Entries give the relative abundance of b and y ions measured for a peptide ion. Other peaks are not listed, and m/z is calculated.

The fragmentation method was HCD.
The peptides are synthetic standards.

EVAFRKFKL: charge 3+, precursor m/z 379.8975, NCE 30
- 132.102 (0.219) [y1]
- 229.118 (0.021) [b2]
- 260.197 (0.115) [y2]
- 300.155 (0.010) [b3]
- 346.234 (0.062) [y5^2]
- 407.265 (0.021) [y3]
- 419.769 (0.354) [y6^2]
- 439.748 (0.031) [b7^2]
- 455.287 (1.000) [y7^2]
- 503.795 (0.250) [b8^2]
- 504.821 (0.094) [y8^2]
- 838.530 (0.021) [y6]
- 878.488 (0.031) [b7]

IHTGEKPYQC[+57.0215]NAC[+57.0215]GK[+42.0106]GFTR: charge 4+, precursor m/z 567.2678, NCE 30
- 175.119 (0.080) [y1]
- 251.150 (0.320) [b2]
- 276.167 (0.090) [y2]
- 325.685 (0.060) [y5^2]
- 352.198 (0.060) [b3]
- 354.195 (0.030) [y6^2]
- 409.219 (0.010) [b4]
- 423.235 (0.120) [y3]
- 434.211 (0.070) [y7^2]
- 463.740 (0.030) [b8^2]
- 467.219 (0.030) [b12^3]
- 469.729 (0.010) [y8^2]
- 480.257 (1.000) [y4]
- 527.769 (0.070) [b9^2]
- 538.262 (0.050) [b5]
- 607.785 (0.080) [b10^2]
- 650.362 (0.140) [y5]
- 664.806 (0.120) [b11^2]
- 666.357 (0.040) [b6]
- 700.325 (0.170) [b12^2]
- 707.383 (0.550) [y6]
- 780.340 (0.050) [b13^2]
- 800.853 (0.010) [y13^2]
- 808.851 (0.130) [b14^2]
- 867.414 (0.170) [y7]
- 938.451 (0.010) [y8]
- 1054.532 (0.030) [b9]

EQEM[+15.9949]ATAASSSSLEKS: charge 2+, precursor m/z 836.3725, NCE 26
- 234.145 (0.430) [y2]
- 258.108 (0.280) [b2]
- 363.187 (0.300) [y3]
- 387.151 (0.170) [b3]
- 476.271 (0.150) [y4]
- 534.186 (0.090) [b4]
- 563.304 (0.190) [y5]
- 605.224 (0.160) [b5]
- 643.301 (0.090) [y13^2]
- 650.336 (0.210) [y6]
- 706.271 (0.090) [b6]
- 707.822 (0.210) [y14^2]
- 737.368 (0.350) [y7]
- 771.851 (0.050) [y15^2]
- 777.308 (0.110) [b7]
- 824.400 (0.960) [y8]
- 848.345 (0.110) [b8]
- 895.437 (0.980) [y9]
- 935.378 (0.040) [b9]
- 966.474 (1.000) [y10]
- 1067.521 (0.990) [y11]
- 1109.442 (0.020) [b11]
- 1138.559 (0.650) [y12]
- 1196.474 (0.020) [b12]
- 1285.594 (0.240) [y13]
- 1309.558 (0.030) [b13]
- 1414.637 (0.220) [y14]
- 1438.600 (0.030) [b14]

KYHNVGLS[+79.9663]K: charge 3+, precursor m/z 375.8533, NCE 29
- 147.113 (0.253) [y1]
- 215.116 (0.320) [b3^2]
- 272.137 (0.854) [b4^2]
- 292.166 (0.147) [b2]
- 321.672 (0.240) [b5^2]
- 350.182 (0.213) [b6^2]
- 429.224 (1.000) [b3]
- 543.267 (0.560) [b4]
- 699.357 (0.080) [b6]

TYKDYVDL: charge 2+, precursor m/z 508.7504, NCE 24
- 132.102 (0.500) [y1]
- 247.129 (1.000) [y2]
- 265.118 (0.160) [b2]
- 346.197 (0.030) [y3]
- 385.690 (0.020) [b6^2]
- 393.213 (0.030) [b3]
- 443.203 (0.460) [b7^2]
- 508.240 (0.150) [b4]
- 671.304 (0.210) [b5]
- 752.383 (0.560) [y6]
- 770.372 (0.780) [b6]
- 885.399 (0.840) [b7]
- 915.446 (0.090) [y7]

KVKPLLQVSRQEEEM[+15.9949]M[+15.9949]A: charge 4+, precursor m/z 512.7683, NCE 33
- 228.171 (0.177) [b2]
- 237.090 (0.229) [y2]
- 283.705 (0.031) [b5^2]
- 340.247 (0.146) [b6^2]
- 356.266 (0.104) [b3]
- 383.920 (0.021) [b10^3]
- 384.126 (0.031) [y3]
- 404.276 (0.146) [b7^2]
- 426.607 (0.031) [b11^3]
- 453.318 (0.021) [b4]
- 453.810 (0.104) [b8^2]
- 469.621 (0.188) [b12^3]
- 512.635 (0.791) [b13^3]
- 555.649 (1.000) [b14^3]
- 566.402 (0.104) [b5]
- 575.377 (0.021) [b10^2]
- 604.661 (0.156) [b15^3]
- 607.634 (0.021) [y15^3]
- 639.406 (0.042) [b11^2]
- 679.487 (0.094) [b6]
- 703.928 (0.115) [b12^2]
- 768.449 (0.302) [b13^2]
- 807.545 (0.042) [b7]
- 832.970 (0.521) [b14^2]
- 906.488 (0.042) [b15^2]

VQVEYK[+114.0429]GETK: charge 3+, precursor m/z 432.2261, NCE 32
- 147.113 (0.260) [y1]
- 228.134 (0.750) [b2]
- 248.160 (0.620) [y2]
- 327.203 (0.120) [b3]
- 338.685 (0.030) [y5^2]
- 377.203 (0.050) [y3]
- 420.217 (0.100) [y6^2]
- 434.225 (1.000) [y4]
- 456.245 (0.080) [b4]
- 484.738 (0.010) [y7^2]
- 524.259 (0.020) [b8^2]
- 534.272 (0.020) [y8^2]
- 676.362 (0.190) [y5]
- 839.426 (0.270) [y6]
- 861.446 (0.010) [b6]
- 918.468 (0.010) [b7]
- 968.468 (0.170) [y7]
- 1067.537 (0.010) [y8]

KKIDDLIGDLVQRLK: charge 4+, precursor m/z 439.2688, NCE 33
- 129.102 (0.090) [b2^2]
- 147.113 (0.070) [y1]
- 257.197 (0.040) [b2]
- 260.197 (0.030) [y2]
- 272.682 (0.020) [y4^2]
- 300.671 (0.060) [b5^2]
- 322.216 (0.090) [y5^2]
- 347.885 (0.020) [y9^3]
- 357.213 (0.080) [b6^2]
- 370.281 (0.030) [b3]
- 378.758 (0.290) [y6^2]
- 413.755 (0.010) [b7^2]
- 436.272 (0.120) [y7^2]
- 464.782 (1.000) [y8^2]
- 485.308 (0.060) [b4]
- 499.779 (0.060) [b9^2]
- 521.324 (0.350) [y9^2]
- 544.357 (0.580) [y4]
- 577.866 (0.030) [y10^2]
- 600.335 (0.160) [b5]
- 643.425 (0.320) [y5]
- 713.419 (0.240) [b6]
- 756.509 (0.070) [y6]
- 871.536 (0.020) [y7]
- 928.557 (0.100) [y8]
- 998.552 (0.030) [b9]

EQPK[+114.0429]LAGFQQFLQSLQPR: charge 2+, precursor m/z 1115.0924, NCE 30
- 175.119 (0.020) [y1]
- 258.108 (0.060) [b2]
- 272.172 (0.240) [y2]
- 400.230 (0.090) [y3]
- 513.314 (0.040) [y4]
- 597.299 (0.020) [b4]
- 600.346 (0.130) [y5]
- 710.383 (0.030) [b5]
- 728.405 (0.180) [y6]
- 781.420 (0.020) [b6]
- 841.489 (0.090) [y7]
- 938.015 (0.020) [y15^2]
- 985.510 (0.030) [b8]
- 986.542 (1.000) [y16^2]
- 988.557 (0.100) [y8]
- 1113.569 (0.010) [b9]
- 1116.616 (0.090) [y9]
- 1241.627 (0.010) [b10]
- 1244.675 (0.140) [y10]
- 1391.743 (0.060) [y11]
- 1448.765 (0.250) [y12]
- 1519.802 (0.220) [y13]
- 1632.886 (0.120) [y14]
- 1972.076 (0.020) [y16]

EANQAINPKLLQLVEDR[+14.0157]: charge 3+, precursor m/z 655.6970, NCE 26
- 189.135 (0.060) [y1]
- 201.087 (0.050) [b2]
- 266.640 (0.010) [y4^2]
- 304.162 (0.050) [y2]
- 315.130 (0.050) [b3]
- 323.182 (0.030) [y5^2]
- 387.211 (0.030) [y6^2]
- 433.204 (0.140) [y3]
- 443.188 (0.050) [b4]
- 443.753 (0.010) [y7^2]
- 514.226 (0.070) [b5]
- 532.273 (0.200) [y4]
- 540.296 (0.010) [b10^2]
- 564.343 (0.050) [y9^2]
- 612.869 (0.490) [y10^2]
- 627.310 (0.030) [b6]
- 645.357 (0.230) [y5]
- 660.867 (0.010) [b12^2]
- 669.891 (0.700) [y11^2]
- 726.433 (0.840) [y12^2]
- 741.353 (0.010) [b7]
- 761.951 (1.000) [y13^2]
- 766.943 (0.010) [b14^2]
- 773.415 (0.220) [y6]
- 825.981 (0.240) [y14^2]
- 831.465 (0.010) [b15^2]
- 883.002 (0.240) [y15^2]
- 886.499 (0.110) [y7]
- 918.521 (0.030) [y16^2]
- 999.583 (0.070) [y8]
- 1079.584 (0.010) [b10]
- 1224.731 (0.030) [y10]

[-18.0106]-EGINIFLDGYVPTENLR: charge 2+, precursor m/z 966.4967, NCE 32
- 175.119 (0.040) [y1]
- 282.145 (0.070) [b3]
- 288.203 (0.020) [y2]
- 396.188 (0.440) [b4]
- 402.246 (0.060) [y3]
- 509.272 (1.000) [b5]
- 531.289 (0.010) [y4]
- 632.336 (0.010) [y5]
- 656.340 (0.200) [b6]
- 712.364 (0.060) [y12^2]
- 729.389 (0.810) [y6]
- 769.424 (0.040) [b7]
- 828.457 (0.200) [y7]
- 941.473 (0.020) [b9]
- 991.521 (0.060) [y8]
- 1048.542 (0.280) [y9]
- 1163.569 (0.260) [y10]
- 1276.653 (0.190) [y11]
- 1423.722 (0.230) [y12]

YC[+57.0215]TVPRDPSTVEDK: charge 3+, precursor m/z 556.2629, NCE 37
- 147.113 (0.586) [y1]
- 262.140 (1.000) [y2]
- 324.101 (0.310) [b2]
- 391.182 (0.310) [y3]
- 425.149 (0.034) [b3]
- 490.251 (0.138) [y4]
- 572.286 (0.862) [y10^2]
- 591.298 (0.103) [y5]
- 621.820 (0.207) [y11^2]
- 672.344 (0.586) [y12^2]
- 678.330 (0.034) [y6]
- 752.359 (0.379) [y13^2]
- 775.383 (0.379) [y7]
- 890.410 (0.069) [y8]
- 1143.564 (0.310) [y10]